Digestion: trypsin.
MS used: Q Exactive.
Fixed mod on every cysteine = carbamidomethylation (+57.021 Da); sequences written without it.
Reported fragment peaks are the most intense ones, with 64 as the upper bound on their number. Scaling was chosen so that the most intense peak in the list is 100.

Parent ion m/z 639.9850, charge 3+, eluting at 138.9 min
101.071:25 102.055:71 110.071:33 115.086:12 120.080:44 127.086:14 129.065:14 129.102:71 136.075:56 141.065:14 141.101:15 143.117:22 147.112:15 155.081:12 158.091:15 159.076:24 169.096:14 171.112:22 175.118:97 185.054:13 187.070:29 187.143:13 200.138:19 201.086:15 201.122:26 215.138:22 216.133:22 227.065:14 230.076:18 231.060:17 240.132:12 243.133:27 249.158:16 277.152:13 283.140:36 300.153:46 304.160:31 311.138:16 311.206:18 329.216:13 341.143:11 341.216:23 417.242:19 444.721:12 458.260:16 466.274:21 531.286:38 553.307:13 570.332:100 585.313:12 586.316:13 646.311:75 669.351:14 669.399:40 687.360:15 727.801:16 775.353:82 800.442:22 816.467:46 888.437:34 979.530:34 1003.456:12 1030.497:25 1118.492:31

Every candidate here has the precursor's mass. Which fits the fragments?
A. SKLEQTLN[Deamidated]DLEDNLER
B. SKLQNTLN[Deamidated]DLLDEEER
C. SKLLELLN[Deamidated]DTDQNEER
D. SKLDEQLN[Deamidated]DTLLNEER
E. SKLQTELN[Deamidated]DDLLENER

Option A: SKLEQTLN[Deamidated]DLEDNLER. Compare the matched b and y ions: 17 for A, 4 for B, 4 for C, 4 for D and 11 for E.

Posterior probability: 99%
Ions assigned: imm. Q = 101.071, imm. E = 102.055, y_1-NH3 = 158.091, y_1 = 175.118, b_2 = 216.133, y_2 = 304.160, b_3-H2O = 311.206, b_3 = 329.216, y_3 = 417.242, y_7++ = 444.721, b_4 = 458.260, y_4 = 531.286, b_5 = 586.316, y_5 = 646.311, b_6-H2O = 669.351, b_6 = 687.360, y_6 = 775.353, b_7 = 800.442, y_7 = 888.437, y_8 = 1003.456, b_9 = 1030.497, y_9 = 1118.492